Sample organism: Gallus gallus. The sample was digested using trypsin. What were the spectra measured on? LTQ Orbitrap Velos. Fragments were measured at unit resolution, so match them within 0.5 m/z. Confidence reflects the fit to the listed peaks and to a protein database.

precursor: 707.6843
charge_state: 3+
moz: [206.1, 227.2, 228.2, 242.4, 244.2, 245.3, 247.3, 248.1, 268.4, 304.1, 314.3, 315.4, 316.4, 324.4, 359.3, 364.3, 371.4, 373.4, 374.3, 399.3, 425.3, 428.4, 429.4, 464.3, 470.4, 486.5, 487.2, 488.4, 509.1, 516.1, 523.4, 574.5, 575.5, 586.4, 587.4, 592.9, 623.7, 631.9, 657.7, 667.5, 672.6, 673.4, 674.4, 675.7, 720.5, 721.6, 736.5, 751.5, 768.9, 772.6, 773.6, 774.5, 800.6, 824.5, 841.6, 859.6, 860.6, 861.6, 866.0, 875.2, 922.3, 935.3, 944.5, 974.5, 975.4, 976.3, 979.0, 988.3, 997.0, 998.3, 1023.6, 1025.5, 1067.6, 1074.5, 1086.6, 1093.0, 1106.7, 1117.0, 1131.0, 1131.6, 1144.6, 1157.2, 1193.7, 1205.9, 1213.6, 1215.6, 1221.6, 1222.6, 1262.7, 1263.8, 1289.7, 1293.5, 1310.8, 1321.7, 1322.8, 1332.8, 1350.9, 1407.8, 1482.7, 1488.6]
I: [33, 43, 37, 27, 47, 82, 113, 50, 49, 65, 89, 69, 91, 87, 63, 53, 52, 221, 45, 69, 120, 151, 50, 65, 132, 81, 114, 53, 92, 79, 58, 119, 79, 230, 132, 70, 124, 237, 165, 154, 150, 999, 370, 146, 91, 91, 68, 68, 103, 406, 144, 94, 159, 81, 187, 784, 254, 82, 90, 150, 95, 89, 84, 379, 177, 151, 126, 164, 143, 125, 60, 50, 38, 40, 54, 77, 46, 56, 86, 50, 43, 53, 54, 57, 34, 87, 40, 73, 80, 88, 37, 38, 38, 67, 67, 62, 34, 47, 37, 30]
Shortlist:
- KSVLKEDTDMDSVSVNPEK (prob. 0.99)
Formula: C88H149N23O35S
Intensity explained: 56%
Measured neutral mass: 2120.031 Da
Order not shown by the fragments: S2-L4, K5-D7, T8-D9, P17-K19
Marked peaks: y(6) 673.4 | y(8) 859.6 | y(7) 772.6 | y(9) 974.5 | y(6) 13C 674.4 | y(8) 13C 860.6 | b(11)++ 631.9 | y(5) 586.4 | y(3) 373.4 | y(8)-H2O 841.6 | y(9) 13C 975.4 | b(18)++ or y(18)-H2O++ 988.3 | b(7) 800.6 | b(6)-H2O 667.5 | b(4) 428.4 | b(16)++ 875.2 | b(12)++ 675.7 | y(7) 13C 773.6 | y(18)++ 997.0 | y(4)-NH3 470.4 | b(10)++ 574.5 | y(4) 487.2 | b(14)++ 768.9 | b(9)++ 509.1 | b(11) 1262.7 | y(12) 1321.7 | y(12) 13C 1322.8 | b(4) 13C 429.4 | y(3) 13C 374.3